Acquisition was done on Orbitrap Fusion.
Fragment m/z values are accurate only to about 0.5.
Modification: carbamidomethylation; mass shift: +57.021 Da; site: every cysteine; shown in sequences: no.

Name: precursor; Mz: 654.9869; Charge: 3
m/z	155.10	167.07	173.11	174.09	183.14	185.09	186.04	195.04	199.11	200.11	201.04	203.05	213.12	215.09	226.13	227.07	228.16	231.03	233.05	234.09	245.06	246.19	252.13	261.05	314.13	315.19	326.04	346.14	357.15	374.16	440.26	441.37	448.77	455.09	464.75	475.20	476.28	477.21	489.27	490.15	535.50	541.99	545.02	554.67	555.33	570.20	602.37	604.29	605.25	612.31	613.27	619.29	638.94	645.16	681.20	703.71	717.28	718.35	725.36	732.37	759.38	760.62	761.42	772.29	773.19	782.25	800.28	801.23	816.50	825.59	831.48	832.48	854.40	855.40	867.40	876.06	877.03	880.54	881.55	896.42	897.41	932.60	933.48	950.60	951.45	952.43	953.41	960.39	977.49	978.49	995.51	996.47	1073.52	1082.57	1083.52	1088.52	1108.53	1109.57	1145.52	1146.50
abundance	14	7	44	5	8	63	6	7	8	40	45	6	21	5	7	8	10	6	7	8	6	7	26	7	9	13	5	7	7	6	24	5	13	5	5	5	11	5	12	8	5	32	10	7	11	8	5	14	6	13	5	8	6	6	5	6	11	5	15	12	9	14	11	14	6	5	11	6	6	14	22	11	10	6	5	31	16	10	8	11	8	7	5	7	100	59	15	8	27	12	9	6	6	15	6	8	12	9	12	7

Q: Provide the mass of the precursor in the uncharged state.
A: With 1.00728 as the proton mass, (m/z − 1.00728) × 3 = 1961.939 Da.

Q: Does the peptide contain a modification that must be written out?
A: Yes. Mods: a heavy SILAC label on R18.

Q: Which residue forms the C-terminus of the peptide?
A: Arginine, symbol R.

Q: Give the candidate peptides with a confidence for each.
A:
* VLTEDEMGHPEIGDAIAR[Label:13C(6)15N(4)] | 0.99

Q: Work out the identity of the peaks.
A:
* 167.07 = y1-H2O
* 185.09 = y1
* 213.12 = b2
* 314.13 = b3
* 440.26 = y4
* 441.37 = y4 iso1
* 476.28 = y9++
* 545.02 = y10++
* 555.33 = y5
* 612.31 = y6
* 613.27 = y6 iso1
* 638.94 = y12++
* 725.36 = y7
* 800.28 = b7-H2O
* 801.23 = b7-H2O iso1
* 825.59 = y15++
* 854.40 = y8
* 855.40 = y8 iso1
* 876.06 = y16++
* 932.60 = y17++
* 951.45 = y9
* 952.43 = y9 iso1
* 1088.52 = y10
* 1145.52 = y11
* 1146.50 = y11 iso1

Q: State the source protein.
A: Farnesyl pyrophosphate synthase (FDPS, P14324), residues 93 to 110.